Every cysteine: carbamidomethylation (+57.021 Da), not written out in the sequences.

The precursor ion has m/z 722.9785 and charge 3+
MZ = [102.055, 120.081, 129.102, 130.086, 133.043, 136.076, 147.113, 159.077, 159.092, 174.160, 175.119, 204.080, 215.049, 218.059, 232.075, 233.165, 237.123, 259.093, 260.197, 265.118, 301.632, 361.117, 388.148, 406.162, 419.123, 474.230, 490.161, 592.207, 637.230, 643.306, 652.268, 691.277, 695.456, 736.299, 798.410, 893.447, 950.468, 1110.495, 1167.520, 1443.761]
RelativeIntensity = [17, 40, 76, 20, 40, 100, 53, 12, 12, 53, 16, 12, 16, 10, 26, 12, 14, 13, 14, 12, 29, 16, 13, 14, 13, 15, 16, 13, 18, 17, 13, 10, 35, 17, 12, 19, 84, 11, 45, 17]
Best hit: ACEEFVYTGCGGNSNNFIK [firm]
Modifications: only the fixed ones | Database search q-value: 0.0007
Labelled peaks:
136.076	imm. Y
950.468	y9
129.102	y1-H2O
147.113	y1
1167.520	y11
120.081	imm. F
133.043	imm. C(cam)
232.075	b2
130.086	y1-NH3
893.447	y8
637.230	b5
736.299	b6
102.055	imm. E
361.117	b3
490.161	b4
260.197	y2
406.162	internal EEF
237.123	internal YT-CO
419.123	internal CEE
388.148	internal EEF-H2O
259.093	internal EE
204.080	a2
265.118	internal YT
159.077	internal TG
1110.495	y10
218.059	internal GC

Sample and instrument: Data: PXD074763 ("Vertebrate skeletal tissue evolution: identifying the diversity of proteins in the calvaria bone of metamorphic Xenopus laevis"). The specimen is from Xenopus laevis. Experimental condition: material: calvaria bone (frontoparietal); time: stage NF60 (metamorphic tadpole). The digest was prepared with trypsin. Source instrument: Q Exactive HF-X. Note that fragments of known charge are reported as if singly charged.